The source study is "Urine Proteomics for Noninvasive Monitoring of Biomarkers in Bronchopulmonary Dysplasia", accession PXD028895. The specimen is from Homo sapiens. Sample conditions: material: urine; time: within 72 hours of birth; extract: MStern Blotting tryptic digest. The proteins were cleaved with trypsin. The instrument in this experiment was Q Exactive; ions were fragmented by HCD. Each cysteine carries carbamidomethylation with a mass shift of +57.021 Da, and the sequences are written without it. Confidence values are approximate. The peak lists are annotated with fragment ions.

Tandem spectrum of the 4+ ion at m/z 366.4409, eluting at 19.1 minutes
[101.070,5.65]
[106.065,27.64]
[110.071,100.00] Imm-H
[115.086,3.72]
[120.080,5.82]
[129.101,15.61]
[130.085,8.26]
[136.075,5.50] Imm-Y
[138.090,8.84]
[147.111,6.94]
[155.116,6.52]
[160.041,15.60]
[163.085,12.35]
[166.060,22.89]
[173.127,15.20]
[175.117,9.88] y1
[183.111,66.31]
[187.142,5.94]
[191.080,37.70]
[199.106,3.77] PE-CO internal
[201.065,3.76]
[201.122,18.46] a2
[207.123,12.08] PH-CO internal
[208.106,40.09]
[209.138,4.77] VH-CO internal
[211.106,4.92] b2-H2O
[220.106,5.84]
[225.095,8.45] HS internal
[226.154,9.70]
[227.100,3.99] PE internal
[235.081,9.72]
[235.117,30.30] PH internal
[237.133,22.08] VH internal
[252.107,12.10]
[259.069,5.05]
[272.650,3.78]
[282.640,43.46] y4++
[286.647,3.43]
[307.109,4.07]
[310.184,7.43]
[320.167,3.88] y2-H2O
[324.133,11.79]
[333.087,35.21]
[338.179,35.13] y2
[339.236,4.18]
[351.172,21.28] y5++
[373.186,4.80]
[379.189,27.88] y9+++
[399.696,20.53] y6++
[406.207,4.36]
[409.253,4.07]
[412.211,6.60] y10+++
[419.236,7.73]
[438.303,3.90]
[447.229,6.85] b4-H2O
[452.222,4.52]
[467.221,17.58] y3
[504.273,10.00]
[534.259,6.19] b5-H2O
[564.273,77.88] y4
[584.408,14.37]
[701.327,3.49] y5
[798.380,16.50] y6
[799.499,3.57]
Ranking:
- EVVHSIPHPEYR [0.99]
PTMs: none
Mass error: -1.3 ppm
Backbone bonds with an ion: 8 of 11
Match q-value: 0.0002
Source protein: Kallikrein-13 (KLK13, Q9UKR3)
Species: Homo sapiens
Order not shown by the fragments: E1-V2, H4-I6